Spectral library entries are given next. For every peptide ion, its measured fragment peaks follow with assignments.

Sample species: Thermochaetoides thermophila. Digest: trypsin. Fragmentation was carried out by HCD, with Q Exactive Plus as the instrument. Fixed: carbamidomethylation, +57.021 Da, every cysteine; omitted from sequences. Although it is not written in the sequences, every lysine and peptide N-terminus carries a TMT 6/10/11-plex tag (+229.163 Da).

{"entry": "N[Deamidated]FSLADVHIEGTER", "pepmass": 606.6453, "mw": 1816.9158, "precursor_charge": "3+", "m_z": [110.0710,120.0805,173.4675,175.1186,230.1697,237.1340,248.1801,265.6778,345.1961,376.2748,421.2105,433.2962,460.2781,462.2295,470.7456,494.3239,508.3213,530.3488,539.3285,557.7904,579.2953,591.2722,617.3810,631.3633,649.3406,654.8615,690.3784,692.3805,704.3559,740.4089,754.8995,763.3923,780.4443,830.9587,831.9561,841.4149,878.4443,910.4603,977.5120,1023.5446], "int": [543,318,150,153,278,124,224,151,244,235,331,164,133,197,98,102,594,401,108,199,140,516,222,97,101,114,150,177,732,201,193,487,218,107,117,295,999,245,419,168], "ann": ["H immonium","F immonium","","y1","whole tag","internal VH","","","b1","","y7++","","","y4","y8++","","","","","b8++","b3","y5","","","","","","b4","y6","","","","","","","y7","b6","","b7",""]}
Posterior probability: 0.99